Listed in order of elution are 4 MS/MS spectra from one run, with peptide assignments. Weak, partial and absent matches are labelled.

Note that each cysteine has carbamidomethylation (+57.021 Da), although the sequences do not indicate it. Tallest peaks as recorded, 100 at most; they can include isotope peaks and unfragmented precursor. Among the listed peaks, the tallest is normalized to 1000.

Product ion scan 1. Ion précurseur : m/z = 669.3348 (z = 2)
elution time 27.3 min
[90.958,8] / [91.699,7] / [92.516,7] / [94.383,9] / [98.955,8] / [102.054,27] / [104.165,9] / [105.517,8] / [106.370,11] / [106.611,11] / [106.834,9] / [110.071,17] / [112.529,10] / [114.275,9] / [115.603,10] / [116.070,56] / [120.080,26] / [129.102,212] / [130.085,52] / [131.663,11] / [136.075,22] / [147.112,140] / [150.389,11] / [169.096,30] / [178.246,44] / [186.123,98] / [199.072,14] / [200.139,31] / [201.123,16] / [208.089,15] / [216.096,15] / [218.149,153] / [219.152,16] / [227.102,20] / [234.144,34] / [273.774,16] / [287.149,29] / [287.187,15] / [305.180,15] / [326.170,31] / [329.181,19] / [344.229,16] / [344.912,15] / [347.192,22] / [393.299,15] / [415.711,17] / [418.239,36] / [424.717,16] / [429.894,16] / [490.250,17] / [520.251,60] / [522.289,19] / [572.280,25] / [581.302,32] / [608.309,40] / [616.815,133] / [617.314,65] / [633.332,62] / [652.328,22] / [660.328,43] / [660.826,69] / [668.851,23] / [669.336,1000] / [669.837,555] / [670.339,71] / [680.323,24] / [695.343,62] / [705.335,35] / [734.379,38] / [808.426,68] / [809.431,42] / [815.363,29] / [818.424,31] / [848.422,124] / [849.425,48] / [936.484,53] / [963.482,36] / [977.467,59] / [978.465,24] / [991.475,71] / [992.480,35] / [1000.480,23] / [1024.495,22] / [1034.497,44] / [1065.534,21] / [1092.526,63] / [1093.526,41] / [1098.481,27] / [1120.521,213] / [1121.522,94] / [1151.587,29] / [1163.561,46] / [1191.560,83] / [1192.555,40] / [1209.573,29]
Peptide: FRTDITNE[Methyl]EAK (prob. 90%)
Calculated mass: 1336.6623 Da
Bond coverage: 8 of 10
Residues whose order the peaks leave open: F1-R2, T3-D4
Matched peaks: 147.11 (y1), 218.15 (y2), 347.19 (y3), 490.25 (y4), 705.34 (y6), 818.42 (y7), 1034.50 (y9), 520.25 (b4), 633.33 (b5), 734.38 (b6), 848.42 (b7), 424.72 (b7++), 991.48 (b8), 1120.52 (b9), 1191.56 (b10), 129.10 (y1-H2O), 130.09 (y1-NH3), 200.14 (y2-H2O), 201.12 (y2-NH3), 329.18 (y3-H2O), 287.15 (b2-NH3), 415.71 (b7-H2O++), 963.48 (a8), 1092.53 (a9), 1163.56 (a10), 660.33 (p-H2O++), 660.83 (p-NH3++), 669.34 (p++), 216.10 (int(TN)), 102.05 (immonium E), 120.08 (immonium F), 219.15 (y2 13C), 669.84 (p++ 13C), 670.34 (p++ 13C2), 849.43 (b7 13C), 992.48 (b8 13C), 1093.53 (a9 13C), 1121.52 (b9 13C), 1192.56 (b10 13C)

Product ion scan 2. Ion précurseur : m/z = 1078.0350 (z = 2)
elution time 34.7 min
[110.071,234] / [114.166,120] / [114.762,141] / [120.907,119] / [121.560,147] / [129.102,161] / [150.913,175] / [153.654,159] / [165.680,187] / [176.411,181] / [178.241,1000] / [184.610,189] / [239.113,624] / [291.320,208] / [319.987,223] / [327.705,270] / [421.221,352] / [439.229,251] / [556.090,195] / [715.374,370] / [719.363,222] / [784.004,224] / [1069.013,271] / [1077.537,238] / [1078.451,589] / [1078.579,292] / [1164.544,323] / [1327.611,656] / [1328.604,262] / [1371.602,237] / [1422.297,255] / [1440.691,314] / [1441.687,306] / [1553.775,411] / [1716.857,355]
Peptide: HTTVYLIYETTNNAGQTTK (prob. 90%)
Calculated mass: 2154.0593 Da
Bond coverage: 7 of 18
Residues whose order the peaks leave open: H1-T2, T3-V4, E9-N12, N13-K19
Matched peaks: 719.36 (y7), 1164.54 (y11), 1327.61 (y12), 1440.69 (y13), 1553.78 (y14), 239.11 (b2), 439.23 (b4), 715.37 (b6), 129.10 (y1-H2O), 421.22 (b4-H2O), 110.07 (immonium H), 1328.60 (y12 13C), 1441.69 (y13 13C)

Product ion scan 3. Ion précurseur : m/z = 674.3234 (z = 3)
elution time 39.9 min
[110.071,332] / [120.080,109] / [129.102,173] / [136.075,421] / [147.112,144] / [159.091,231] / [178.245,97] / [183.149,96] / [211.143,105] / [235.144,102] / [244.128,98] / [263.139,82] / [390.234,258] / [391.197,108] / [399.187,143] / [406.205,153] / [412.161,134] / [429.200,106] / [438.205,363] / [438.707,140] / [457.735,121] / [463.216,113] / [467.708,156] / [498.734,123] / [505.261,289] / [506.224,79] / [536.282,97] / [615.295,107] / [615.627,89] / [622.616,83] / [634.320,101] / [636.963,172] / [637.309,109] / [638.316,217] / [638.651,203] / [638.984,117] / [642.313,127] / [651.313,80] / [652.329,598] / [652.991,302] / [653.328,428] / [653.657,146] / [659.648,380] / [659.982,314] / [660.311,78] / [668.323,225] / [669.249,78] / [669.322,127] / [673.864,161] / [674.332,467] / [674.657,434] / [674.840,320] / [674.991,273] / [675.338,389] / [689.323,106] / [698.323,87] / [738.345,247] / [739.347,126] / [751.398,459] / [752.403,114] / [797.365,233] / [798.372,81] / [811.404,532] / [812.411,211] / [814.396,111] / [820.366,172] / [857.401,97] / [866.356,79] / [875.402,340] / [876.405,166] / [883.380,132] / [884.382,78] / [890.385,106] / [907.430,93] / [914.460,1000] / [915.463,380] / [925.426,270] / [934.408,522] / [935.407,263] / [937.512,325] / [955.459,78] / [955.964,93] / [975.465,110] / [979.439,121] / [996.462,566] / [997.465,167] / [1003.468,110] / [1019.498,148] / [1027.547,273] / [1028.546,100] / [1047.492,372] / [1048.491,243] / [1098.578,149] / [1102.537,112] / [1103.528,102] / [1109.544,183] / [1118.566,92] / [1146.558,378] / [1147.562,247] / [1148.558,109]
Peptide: [Delta:H(2)C(2)]-TREEFMNLVHSDTM[Oxidation]RI (prob. 40%)
Matched peaks: 536.28 (y4), 651.31 (y5), 738.35 (y6), 875.40 (y7), 438.21 (y7++), 689.32 (b5), 820.37 (b6), 934.41 (b7), 467.71 (b7++), 1047.49 (b8), 1146.56 (b9), 642.31 (b10++), 811.40 (y7-CH4SO), 857.40 (y7-H2O), 406.21 (y7-CH4SO++), 429.20 (y7-H2O++), 1019.50 (a8), 1118.57 (a9), 652.99 (p-CH4SO+++), 668.32 (p-H2O+++), 110.07 (immonium H), 120.08 (immonium F), 438.71 (y7++ 13C), 653.33 (p-CH4SO+++ 13C), 653.66 (p-CH4SO+++ 13C2), 739.35 (y6 13C), 812.41 (y7-CH4SO 13C), 876.41 (y7 13C), 935.41 (b7 13C), 1048.49 (b8 13C), 1147.56 (b9 13C), 1148.56 (b9 13C2)

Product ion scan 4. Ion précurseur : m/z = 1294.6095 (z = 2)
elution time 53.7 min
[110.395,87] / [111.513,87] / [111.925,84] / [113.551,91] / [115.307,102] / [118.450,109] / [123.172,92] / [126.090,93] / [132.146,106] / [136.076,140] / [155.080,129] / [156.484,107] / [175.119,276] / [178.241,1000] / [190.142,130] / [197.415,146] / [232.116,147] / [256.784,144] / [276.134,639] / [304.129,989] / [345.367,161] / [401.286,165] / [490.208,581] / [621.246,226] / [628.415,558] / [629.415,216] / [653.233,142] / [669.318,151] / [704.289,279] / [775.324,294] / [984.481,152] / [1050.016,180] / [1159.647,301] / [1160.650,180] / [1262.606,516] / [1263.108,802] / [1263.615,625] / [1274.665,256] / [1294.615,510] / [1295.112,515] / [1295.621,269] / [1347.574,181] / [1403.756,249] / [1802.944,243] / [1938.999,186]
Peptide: [Delta:H(2)C(2)]-NYWMTAEEAKDYGM[Oxidation]IDQVLIR (prob. 40%)
Matched peaks: 175.12 (y1), 401.29 (y3), 628.42 (y5), 984.48 (y17++), 1050.02 (y18++), 304.13 (b2), 490.21 (b3), 621.25 (b4), 1159.65 (y10-CH4SO), 1274.67 (y11-CH4SO), 704.29 (b5-H2O), 775.32 (b6-H2O), 1347.57 (b11-H2O), 276.13 (a2), 1262.61 (p-CH4SO++), 1294.62 (p++), 136.08 (immonium Y), 629.42 (y5 13C), 1160.65 (y10-CH4SO 13C), 1263.11 (p-CH4SO++ 13C), 1263.62 (p-CH4SO++ 13C2), 1295.11 (p++ 13C), 1295.62 (p++ 13C2)

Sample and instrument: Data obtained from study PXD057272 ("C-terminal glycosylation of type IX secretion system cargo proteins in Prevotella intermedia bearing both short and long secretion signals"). The sample was obtained from Prevotella intermedia ATCC 25611 = DSM 20706. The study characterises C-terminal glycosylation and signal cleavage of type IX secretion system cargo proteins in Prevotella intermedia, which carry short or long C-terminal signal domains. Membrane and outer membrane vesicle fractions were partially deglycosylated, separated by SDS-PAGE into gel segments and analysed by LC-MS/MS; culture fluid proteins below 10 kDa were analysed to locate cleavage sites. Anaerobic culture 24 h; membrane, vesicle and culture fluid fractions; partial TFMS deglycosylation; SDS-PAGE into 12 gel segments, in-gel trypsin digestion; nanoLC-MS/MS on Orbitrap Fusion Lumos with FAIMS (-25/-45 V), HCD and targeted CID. Recorded for this sample: strain: ATCC 25611; medium: brain-heart infusion and tryptic soy broth with hemin, vitamin K and cysteine; time: 24 h growth. Cleaved with trypsin. Run on Orbitrap Fusion Lumos, fragmented with HCD.